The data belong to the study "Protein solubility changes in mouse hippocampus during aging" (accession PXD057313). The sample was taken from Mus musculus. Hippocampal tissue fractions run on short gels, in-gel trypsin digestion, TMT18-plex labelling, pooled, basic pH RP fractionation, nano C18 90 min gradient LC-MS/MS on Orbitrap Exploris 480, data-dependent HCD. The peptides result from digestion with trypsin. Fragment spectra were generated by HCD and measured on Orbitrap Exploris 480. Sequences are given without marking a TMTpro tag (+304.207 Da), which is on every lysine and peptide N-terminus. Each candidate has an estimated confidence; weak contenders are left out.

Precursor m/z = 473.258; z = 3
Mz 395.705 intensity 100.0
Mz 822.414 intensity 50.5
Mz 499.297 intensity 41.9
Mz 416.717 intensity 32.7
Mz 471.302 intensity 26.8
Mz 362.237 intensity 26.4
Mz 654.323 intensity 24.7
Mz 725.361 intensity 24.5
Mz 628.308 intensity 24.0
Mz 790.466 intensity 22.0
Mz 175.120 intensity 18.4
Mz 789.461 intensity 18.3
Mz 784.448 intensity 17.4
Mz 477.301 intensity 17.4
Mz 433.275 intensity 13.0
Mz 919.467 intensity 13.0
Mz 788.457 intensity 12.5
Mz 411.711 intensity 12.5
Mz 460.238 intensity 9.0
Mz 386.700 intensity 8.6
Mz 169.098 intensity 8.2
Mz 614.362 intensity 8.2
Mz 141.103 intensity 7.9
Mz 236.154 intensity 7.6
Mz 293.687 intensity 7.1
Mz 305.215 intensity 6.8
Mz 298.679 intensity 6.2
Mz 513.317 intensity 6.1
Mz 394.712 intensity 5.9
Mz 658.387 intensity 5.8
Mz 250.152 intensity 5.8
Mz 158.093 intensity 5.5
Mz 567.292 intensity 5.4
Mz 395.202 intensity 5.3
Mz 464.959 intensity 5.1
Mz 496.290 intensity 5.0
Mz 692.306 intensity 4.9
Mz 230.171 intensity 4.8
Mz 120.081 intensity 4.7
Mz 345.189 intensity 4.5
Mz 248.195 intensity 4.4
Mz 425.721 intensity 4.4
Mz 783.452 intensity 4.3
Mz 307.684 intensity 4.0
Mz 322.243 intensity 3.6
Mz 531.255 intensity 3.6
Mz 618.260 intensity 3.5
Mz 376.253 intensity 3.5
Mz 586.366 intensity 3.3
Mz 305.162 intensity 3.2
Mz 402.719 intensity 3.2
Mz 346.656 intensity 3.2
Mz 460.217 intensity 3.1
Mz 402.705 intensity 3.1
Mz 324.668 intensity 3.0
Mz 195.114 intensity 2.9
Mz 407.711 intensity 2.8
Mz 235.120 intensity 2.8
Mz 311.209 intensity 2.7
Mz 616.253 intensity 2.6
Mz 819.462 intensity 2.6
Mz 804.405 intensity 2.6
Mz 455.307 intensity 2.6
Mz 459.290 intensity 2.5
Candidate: GHPPASGTSFR
Match confidence: very strong, 99%
PTMs: only the fixed ones
Intensity explained: 41%
Cleavages seen: 7 of 10
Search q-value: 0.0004
Residues the ladder does not order: G7-F10
Peak annotations: 120.081 [Imm-F], 158.093 [y1-NH3], 175.120 [y1], 250.152 [b2^2+], 298.679 [b3^2+], 305.162 [y2-NH3], 305.215 [tag ion], 362.237 [b1], 402.705 [y8-H2O^2+], 411.711 [y8^2+], 460.238 [y9^2+], 471.302 [a2], 499.297 [b2], 567.292 [y5], 654.323 [y6], 725.361 [y7], 804.405 [y8-H2O], 822.414 [y8], 919.467 [y9]